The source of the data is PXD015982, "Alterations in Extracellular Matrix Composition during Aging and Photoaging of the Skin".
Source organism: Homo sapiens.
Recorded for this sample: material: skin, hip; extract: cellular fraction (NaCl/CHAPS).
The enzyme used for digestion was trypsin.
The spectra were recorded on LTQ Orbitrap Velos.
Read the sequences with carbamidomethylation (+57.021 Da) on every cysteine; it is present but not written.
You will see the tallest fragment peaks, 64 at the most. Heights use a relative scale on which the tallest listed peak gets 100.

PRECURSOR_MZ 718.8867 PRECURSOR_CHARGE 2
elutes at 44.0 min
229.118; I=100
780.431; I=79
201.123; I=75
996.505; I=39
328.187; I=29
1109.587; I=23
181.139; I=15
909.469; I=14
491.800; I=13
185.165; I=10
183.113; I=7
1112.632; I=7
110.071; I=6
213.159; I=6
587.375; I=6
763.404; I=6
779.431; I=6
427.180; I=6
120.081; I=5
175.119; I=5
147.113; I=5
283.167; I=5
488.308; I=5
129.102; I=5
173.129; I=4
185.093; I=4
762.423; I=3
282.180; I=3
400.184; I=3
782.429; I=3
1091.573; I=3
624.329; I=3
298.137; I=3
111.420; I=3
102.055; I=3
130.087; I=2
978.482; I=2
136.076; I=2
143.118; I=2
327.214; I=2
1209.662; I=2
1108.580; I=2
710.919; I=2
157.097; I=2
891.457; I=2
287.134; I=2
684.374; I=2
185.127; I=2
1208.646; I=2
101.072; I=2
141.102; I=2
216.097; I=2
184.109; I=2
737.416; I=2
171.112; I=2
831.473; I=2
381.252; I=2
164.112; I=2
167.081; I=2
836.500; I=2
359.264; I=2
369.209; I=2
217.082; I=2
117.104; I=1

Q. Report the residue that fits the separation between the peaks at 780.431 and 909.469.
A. A difference of 129.038 is observed; it matches glutamate (E), residue mass 129.043.

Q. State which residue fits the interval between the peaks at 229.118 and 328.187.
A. For a gap of 99.069, the match is valine (V), with residue mass 99.068.

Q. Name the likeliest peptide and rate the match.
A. DLVLSEPSSQSLR[Label:13C(6)] (0.99)

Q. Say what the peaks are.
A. 101.072: imm(Q), 102.055: imm(E), 157.097: PS-CO internal, 164.112: y1-NH3, 167.081: PS-H2O internal, 181.139: y1, 185.093: PS internal, 185.165: LV-CO internal, 201.123: a2, 213.159: LV internal, 216.097: SQ internal, 217.082: SE internal, 229.118: b2, 328.187: b3, 381.252: y3, 400.184: PSSQ internal, 762.423: y7-H2O, 763.404: y7-NH3, 780.431: y7, 891.457: y8-H2O, 909.469: y8, 978.482: y9-H2O, 996.505: y9, 1091.573: y10-H2O, 1109.587: y10, 1208.646: y11

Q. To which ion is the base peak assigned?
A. The peak at m/z 229.118 is assigned to b2, which represents the first 2 residues (DL), charge 1+.

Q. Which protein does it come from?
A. Collagen alpha-1(VII) chain (COL7A1, Q02388), residues 237 to 249.

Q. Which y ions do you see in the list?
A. y1, y3, y7, y8, y9, y10 and y11.

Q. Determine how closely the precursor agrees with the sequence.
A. Calculated m/z: 718.8880; error: -1.8 ppm.